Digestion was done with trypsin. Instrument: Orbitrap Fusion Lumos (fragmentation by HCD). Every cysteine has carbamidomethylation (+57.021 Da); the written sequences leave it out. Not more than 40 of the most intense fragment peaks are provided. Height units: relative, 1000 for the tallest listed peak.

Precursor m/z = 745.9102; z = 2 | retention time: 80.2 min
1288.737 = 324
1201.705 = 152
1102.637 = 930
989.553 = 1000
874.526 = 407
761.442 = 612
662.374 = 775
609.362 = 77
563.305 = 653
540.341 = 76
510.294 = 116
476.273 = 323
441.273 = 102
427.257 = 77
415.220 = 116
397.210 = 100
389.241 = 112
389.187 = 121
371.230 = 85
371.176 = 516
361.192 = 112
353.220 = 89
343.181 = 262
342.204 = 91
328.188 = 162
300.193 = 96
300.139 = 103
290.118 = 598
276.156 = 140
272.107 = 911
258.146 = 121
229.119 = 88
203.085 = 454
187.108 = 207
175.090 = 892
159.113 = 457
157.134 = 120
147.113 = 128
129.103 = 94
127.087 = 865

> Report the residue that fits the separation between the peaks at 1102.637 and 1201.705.
That is a gap of 99.068, so it matches valine (V) (residue mass 99.068).

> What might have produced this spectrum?
AMSVLDLVVSSLEK (firm, 99%)

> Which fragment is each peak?
147.113 y_1; 276.156 y_2; 389.241 y_3; 476.273 y_4; 563.305 y_5; 662.374 y_6; 761.442 y_7; 874.526 y_8; 989.553 y_9; 1102.637 y_10; 1201.705 y_11; 1288.737 y_12; 203.085 b_2; 290.118 b_3; 389.187 b_4; 129.103 y_1-H2O; 258.146 y_2-H2O; 371.230 y_3-H2O; 272.107 b_3-H2O; 371.176 b_4-H2O; 175.090 a_2; 361.192 a_4; 159.113 internal-SV-CO; 187.108 internal-SV; 229.119 internal-LD; 300.193 internal-SVL; 328.188 internal-VLD; 342.204 internal-LDL; 415.220 internal-SVLD; 427.257 internal-DLVV; 441.273 internal-VLDL

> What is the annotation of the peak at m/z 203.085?
The m/z 203.085 peak is b_2, meaning the first 2 residues (AM), charge 1+.

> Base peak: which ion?
m/z 989.553: y_9, the last 9 residues (DLVVSSLEK), charge 1+.

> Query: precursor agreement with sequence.
Calculated m/z: 745.9104; error: -0.2 ppm.

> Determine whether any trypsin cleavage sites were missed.
Zero.